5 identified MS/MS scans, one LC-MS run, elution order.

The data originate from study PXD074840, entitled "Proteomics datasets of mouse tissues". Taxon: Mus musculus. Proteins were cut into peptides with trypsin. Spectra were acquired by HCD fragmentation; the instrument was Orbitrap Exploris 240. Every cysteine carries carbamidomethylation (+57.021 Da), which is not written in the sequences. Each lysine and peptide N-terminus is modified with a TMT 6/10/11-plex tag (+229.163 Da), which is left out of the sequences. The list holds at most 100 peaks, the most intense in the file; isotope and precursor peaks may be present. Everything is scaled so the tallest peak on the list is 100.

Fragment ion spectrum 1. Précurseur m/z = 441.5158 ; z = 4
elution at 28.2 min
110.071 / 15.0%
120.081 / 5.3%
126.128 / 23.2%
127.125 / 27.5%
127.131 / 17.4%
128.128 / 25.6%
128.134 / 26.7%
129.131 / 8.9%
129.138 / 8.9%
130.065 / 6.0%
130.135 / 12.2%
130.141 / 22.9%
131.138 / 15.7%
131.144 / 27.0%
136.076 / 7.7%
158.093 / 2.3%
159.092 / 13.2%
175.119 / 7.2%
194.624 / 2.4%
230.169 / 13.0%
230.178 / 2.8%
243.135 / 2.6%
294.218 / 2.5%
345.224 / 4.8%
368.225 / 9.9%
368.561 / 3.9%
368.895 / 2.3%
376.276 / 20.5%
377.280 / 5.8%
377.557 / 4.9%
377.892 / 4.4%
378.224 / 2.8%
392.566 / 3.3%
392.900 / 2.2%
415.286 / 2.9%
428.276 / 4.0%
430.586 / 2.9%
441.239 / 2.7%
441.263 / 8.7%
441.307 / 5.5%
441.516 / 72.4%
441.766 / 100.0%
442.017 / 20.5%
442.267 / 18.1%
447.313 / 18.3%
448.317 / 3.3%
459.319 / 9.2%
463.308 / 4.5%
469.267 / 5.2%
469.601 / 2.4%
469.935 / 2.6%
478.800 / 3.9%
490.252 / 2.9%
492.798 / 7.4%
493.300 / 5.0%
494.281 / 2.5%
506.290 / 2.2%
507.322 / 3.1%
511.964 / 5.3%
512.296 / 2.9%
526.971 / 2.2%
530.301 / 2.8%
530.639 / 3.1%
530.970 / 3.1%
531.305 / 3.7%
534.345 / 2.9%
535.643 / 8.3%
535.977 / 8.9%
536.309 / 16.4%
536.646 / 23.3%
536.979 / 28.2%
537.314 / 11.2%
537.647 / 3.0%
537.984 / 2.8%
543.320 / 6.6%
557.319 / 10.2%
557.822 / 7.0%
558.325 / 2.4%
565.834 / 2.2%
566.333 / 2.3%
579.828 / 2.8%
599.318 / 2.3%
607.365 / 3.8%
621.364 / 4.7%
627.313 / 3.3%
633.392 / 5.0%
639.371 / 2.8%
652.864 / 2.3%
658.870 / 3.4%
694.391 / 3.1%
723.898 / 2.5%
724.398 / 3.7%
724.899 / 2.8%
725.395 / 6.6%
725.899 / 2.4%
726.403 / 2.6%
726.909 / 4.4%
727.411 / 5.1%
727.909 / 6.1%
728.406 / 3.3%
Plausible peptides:
  KEREEWAK	very strong, 99%
Bond coverage: 4 of 7; Precursor neutral mass: 1762.034 Da; Order not fixed by the main ion series: E2-E5
Explained peaks: y1 at 376.276, y2 at 447.313, y3 at 633.392, b1^2 at 294.218, b5^2 at 565.834, b5^3 at 377.557, b6^2 at 658.870, b7^2 at 694.391, b3-17^2 at 428.276, b4-17^2 at 492.798, b5-17^2 at 557.319, p^4 at 441.516, immonium W at 159.092, tag ion at 230.169, reporter ion at 126.128, reporter ion at 127.125, reporter ion at 127.131, reporter ion at 128.128, reporter ion at 128.134, reporter ion at 129.131, reporter ion at 129.138, reporter ion at 130.135, reporter ion at 130.141, reporter ion at 131.138, reporter ion at 131.144, y1 isotope at 377.280, b5^3 isotope at 377.892, b5^3 2nd isotope at 378.224, p^4 isotope at 441.766, p^4 2nd isotope at 442.017, p^4 3rd isotope at 442.267, y2 isotope at 448.317, b4-17^2 isotope at 493.300, b5-17^2 isotope at 557.822, b5-17^2 2nd isotope at 558.325, b5^2 isotope at 566.333

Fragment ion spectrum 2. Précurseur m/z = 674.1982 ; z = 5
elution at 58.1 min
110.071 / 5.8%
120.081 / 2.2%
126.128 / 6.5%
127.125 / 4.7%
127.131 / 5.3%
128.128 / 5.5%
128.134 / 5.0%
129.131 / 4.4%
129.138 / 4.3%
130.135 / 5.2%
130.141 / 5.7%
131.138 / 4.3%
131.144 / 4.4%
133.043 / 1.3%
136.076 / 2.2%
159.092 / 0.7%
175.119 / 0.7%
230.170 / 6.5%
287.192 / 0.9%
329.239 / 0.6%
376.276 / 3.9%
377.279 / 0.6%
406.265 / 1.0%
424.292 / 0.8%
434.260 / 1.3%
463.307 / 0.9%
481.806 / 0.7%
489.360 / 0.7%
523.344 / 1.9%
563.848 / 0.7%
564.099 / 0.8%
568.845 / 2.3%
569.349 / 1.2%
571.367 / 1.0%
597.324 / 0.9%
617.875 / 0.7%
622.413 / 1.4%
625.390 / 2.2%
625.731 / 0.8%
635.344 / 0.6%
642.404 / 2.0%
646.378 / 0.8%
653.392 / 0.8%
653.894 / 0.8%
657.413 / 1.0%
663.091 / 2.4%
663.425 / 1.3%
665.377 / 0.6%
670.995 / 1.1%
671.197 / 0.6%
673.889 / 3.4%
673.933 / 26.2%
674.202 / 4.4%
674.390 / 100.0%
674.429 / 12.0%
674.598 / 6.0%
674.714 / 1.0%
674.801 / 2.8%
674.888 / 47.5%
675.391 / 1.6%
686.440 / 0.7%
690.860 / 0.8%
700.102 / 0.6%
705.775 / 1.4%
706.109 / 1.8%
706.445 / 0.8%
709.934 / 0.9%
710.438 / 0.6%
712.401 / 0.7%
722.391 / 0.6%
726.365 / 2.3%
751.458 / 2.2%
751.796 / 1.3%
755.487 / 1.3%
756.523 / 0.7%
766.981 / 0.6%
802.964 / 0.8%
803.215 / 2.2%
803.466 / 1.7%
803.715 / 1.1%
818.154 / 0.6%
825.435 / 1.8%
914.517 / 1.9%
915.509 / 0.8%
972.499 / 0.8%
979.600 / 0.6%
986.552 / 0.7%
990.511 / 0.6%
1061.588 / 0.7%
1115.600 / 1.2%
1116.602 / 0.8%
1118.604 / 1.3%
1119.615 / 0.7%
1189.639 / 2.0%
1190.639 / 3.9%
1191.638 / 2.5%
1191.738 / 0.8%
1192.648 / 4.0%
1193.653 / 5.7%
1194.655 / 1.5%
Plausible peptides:
  LVEALCAEHQINLIKVDDNKK	very strong, 99%
Bond coverage: 12 of 20; Precursor neutral mass: 3365.955 Da; Order not fixed by the main ion series: L1-E3, N12-D17, N19-K20
Explained peaks: y1 at 376.276, y3^2 at 424.292, y4^2 at 481.806, y10^3 at 625.390, y11^3 at 663.091, y12^3 at 705.775, y13^3 at 751.458, y15^3 at 818.154, b3 at 571.367, b4 at 642.404, b5 at 755.487, b6 at 915.509, b7 at 986.552, b8 at 1115.600, b10^2 at 690.860, p^5 at 674.202, immonium H at 110.071, immonium C(cam) at 133.043, tag ion at 230.170, reporter ion at 126.128, reporter ion at 127.125, reporter ion at 127.131, reporter ion at 128.128, reporter ion at 128.134, reporter ion at 129.131, reporter ion at 129.138, reporter ion at 130.135, reporter ion at 130.141, reporter ion at 131.138, reporter ion at 131.144, y1 isotope at 377.279, y11^3 isotope at 663.425, y12^3 isotope at 706.109, y12^3 2nd isotope at 706.445, y13^3 isotope at 751.796, b8 isotope at 1116.602

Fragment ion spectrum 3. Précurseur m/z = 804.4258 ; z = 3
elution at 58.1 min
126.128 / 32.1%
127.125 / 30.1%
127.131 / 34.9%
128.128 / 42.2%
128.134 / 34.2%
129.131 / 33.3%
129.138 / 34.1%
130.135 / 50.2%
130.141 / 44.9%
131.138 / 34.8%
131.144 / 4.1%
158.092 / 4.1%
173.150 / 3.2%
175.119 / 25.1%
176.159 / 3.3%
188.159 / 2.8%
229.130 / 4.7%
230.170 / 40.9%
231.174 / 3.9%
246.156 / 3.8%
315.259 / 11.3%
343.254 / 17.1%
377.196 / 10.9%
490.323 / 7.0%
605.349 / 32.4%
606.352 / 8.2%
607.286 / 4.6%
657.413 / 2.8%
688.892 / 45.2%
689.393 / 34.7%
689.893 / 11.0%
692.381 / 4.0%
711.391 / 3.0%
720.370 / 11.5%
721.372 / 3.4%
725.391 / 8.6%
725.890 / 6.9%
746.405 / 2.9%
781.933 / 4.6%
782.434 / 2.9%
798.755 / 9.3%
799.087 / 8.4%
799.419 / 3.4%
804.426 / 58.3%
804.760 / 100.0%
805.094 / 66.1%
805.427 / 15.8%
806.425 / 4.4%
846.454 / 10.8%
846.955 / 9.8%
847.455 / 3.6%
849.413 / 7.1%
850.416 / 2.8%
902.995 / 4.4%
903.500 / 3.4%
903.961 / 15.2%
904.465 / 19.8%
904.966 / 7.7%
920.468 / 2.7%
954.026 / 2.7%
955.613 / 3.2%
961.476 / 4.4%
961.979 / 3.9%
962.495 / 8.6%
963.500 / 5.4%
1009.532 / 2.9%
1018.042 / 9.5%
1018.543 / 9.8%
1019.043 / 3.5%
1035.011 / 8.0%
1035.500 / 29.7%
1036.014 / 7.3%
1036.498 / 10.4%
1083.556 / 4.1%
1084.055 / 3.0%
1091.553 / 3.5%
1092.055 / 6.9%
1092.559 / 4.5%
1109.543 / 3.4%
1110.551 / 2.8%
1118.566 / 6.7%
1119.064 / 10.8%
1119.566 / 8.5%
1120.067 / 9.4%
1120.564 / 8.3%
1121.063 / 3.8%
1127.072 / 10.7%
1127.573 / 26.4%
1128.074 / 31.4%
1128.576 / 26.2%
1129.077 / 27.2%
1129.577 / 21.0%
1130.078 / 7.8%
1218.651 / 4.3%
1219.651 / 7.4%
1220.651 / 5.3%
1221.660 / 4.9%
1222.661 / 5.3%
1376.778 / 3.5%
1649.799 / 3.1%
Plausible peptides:
  LFDSNNDGKLELTEMAR	very strong, 99%
Bond coverage: 13 of 16; Precursor neutral mass: 2410.256 Da; Order not fixed by the main ion series: G8-K9, T13-E14
Explained peaks: y1 at 175.119, y2 at 246.156, y3 at 377.196, y5 at 607.286, y6 at 720.370, y7 at 849.413, y8 at 962.495, y10 at 1376.778, y10^2 at 688.892, y11^2 at 746.405, y14^2 at 903.961, y15^2 at 961.476, y16^2 at 1035.011, b1 at 343.254, b2 at 490.323, b3 at 605.349, b4 at 692.381, b6 at 920.468, b7 at 1035.500, b9^2 at 725.391, b10^2 at 781.933, b11^2 at 846.454, b12^2 at 902.995, b14^2 at 1018.042, b15^2 at 1083.556, y1-17 at 158.092, y2-17 at 229.130, b14-17^2 at 1009.532, a1 at 315.259, p-17^3 at 798.755, p^3 at 804.426, int GKLE at 657.413, tag ion at 230.170, reporter ion at 126.128, reporter ion at 127.125, reporter ion at 127.131, reporter ion at 128.128, reporter ion at 128.134, reporter ion at 129.131, reporter ion at 129.138, reporter ion at 130.135, reporter ion at 130.141, reporter ion at 131.138, reporter ion at 131.144, tag ion isotope at 231.174, b3 isotope at 606.352, y10^2 isotope at 689.393, y10^2 2nd isotope at 689.893, y6 isotope at 721.372, b9^2 isotope at 725.890, b10^2 isotope at 782.434, p-17^3 isotope at 799.087, p-17^3 2nd isotope at 799.419, p^3 isotope at 804.760, p^3 2nd isotope at 805.094, p^3 3rd isotope at 805.427, b11^2 isotope at 846.955, b11^2 2nd isotope at 847.455, y7 isotope at 850.416, b12^2 isotope at 903.500, y14^2 isotope at 904.465, y14^2 2nd isotope at 904.966, y15^2 isotope at 961.979, y8 isotope at 963.500, b14^2 isotope at 1018.543, b14^2 2nd isotope at 1019.043, b7 isotope at 1036.498, b15^2 isotope at 1084.055

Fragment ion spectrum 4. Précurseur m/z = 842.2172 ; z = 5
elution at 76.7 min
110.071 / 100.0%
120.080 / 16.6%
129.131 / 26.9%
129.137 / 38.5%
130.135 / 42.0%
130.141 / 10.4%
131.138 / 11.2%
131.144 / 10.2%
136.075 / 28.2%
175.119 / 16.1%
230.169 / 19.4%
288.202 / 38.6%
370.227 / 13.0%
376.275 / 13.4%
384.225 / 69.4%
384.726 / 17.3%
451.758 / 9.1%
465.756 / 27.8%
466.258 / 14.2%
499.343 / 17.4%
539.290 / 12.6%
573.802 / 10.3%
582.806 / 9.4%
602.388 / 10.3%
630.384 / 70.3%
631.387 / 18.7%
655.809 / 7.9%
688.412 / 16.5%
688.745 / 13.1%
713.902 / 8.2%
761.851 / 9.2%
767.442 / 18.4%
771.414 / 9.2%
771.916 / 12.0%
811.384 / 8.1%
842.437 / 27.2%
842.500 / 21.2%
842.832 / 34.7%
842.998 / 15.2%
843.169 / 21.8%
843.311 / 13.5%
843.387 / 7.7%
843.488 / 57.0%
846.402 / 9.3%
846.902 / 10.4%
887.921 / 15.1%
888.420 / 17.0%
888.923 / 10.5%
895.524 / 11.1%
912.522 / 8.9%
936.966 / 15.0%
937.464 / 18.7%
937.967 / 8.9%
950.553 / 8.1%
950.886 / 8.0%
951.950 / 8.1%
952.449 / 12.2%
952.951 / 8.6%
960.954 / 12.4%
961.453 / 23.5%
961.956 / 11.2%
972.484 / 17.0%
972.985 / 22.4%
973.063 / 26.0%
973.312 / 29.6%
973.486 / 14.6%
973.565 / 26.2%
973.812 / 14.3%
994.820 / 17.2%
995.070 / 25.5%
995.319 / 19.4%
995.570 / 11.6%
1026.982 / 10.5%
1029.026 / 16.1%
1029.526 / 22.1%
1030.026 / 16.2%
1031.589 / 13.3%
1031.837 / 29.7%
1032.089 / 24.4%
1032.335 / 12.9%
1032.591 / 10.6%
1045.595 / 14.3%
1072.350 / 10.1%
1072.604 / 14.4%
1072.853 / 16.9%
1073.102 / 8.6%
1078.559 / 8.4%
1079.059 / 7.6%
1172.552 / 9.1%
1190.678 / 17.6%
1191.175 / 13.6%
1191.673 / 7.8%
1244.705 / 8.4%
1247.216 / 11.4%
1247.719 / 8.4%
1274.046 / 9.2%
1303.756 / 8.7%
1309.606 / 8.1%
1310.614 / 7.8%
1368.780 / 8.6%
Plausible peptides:
  MHCSGLAWHPDVATQMVLASEDDRLPVIQMWDLR	very strong, 99%
Bond coverage: 12 of 33; Precursor neutral mass: 4206.050 Da; Order not fixed by the main ion series: M1-W8, P10-A13, T14-Q15, S20-D22, R24-D32
Explained peaks: y1 at 175.119, y2 at 288.202, y11^2 at 713.902, y12^2 at 771.414, y15^2 at 936.966, y16^2 at 972.484, y17^2 at 1029.026, y18^2 at 1078.559, b8 at 1172.552, b9 at 1309.606, b13^2 at 846.402, b15^2 at 960.954, b14-18^2 at 887.921, b15-18^2 at 951.950, b15-17^2 at 952.449, immonium H at 110.071, tag ion at 230.169, reporter ion at 129.131, reporter ion at 129.137, reporter ion at 130.135, reporter ion at 130.141, reporter ion at 131.138, reporter ion at 131.144, y12^2 isotope at 771.916, b13^2 isotope at 846.902, b14-18^2 isotope at 888.420, b14-18^2 2nd isotope at 888.923, y15^2 isotope at 937.464, y15^2 2nd isotope at 937.967, b15-17^2 isotope at 952.951, b15^2 isotope at 961.453, b15^2 2nd isotope at 961.956, y16^2 isotope at 972.985, y16^2 2nd isotope at 973.486, y17^2 isotope at 1029.526, y17^2 2nd isotope at 1030.026, y18^2 isotope at 1079.059, b9 isotope at 1310.614

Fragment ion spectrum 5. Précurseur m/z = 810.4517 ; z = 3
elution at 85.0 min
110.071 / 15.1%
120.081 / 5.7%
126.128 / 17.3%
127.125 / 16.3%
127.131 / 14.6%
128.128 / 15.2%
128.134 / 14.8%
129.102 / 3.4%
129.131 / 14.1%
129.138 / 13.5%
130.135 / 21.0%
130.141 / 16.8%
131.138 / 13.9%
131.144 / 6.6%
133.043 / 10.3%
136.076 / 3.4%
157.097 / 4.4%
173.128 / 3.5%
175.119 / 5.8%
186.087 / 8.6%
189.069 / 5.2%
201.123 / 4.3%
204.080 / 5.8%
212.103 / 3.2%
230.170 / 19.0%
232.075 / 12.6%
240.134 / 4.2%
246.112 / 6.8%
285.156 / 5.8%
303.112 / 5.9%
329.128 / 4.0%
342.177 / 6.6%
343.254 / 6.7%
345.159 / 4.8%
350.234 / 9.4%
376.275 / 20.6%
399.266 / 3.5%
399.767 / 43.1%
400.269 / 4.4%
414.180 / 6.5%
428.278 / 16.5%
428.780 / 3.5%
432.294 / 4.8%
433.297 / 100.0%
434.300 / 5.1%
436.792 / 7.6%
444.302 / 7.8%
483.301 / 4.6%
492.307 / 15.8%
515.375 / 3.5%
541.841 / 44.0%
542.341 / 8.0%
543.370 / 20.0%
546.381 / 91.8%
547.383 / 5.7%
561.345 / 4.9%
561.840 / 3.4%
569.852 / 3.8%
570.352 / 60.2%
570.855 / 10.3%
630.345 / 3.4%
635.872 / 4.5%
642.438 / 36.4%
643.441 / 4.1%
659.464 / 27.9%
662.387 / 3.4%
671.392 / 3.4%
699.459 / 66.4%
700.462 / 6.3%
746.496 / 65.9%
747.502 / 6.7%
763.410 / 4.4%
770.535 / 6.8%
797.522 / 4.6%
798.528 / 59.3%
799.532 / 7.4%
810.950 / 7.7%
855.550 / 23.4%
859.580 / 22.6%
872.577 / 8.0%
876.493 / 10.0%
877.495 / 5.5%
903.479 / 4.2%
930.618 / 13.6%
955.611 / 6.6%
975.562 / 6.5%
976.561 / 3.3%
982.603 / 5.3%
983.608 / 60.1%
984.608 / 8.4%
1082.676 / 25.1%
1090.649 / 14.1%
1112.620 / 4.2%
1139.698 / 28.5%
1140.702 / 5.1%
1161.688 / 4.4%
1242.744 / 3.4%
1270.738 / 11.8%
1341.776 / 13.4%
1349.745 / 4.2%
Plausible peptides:
  VWDSVSLSTLHVLGLGVFDR	strong, 90%
Bond coverage: 7 of 19; Precursor neutral mass: 2428.333 Da; Order not fixed by the main ion series: V1-D3, S4-S6, L7-L10, G14-D19
Explained peaks: y1 at 175.119, y7 at 763.410, y8 at 876.493, y9 at 975.562, y10 at 1112.620, b3 at 630.345, b6 at 903.479, immonium H at 110.071, immonium F at 120.081, tag ion at 230.170, reporter ion at 126.128, reporter ion at 127.125, reporter ion at 127.131, reporter ion at 128.128, reporter ion at 128.134, reporter ion at 129.131, reporter ion at 129.138, reporter ion at 130.135, reporter ion at 130.141, reporter ion at 131.138, reporter ion at 131.144, y8 isotope at 877.495, y9 isotope at 976.561
Likely interfering peptide: ITVVGVGQVGMACAISILGK (3+), giving y1 at 376.275, y2 at 433.297, b2 at 444.302, b3 at 543.370, y3 at 546.381, b4 at 642.438, y4 at 659.464, b5 at 699.459, y5 at 746.496, b6 at 798.528, b7 at 855.550, y6 at 859.580, y7 at 930.618, b8 at 983.608, b9 at 1082.676, y8 at 1090.649, b10 at 1139.698, y9 at 1161.688, b11 at 1270.738, b12 at 1341.776, y11 at 1349.745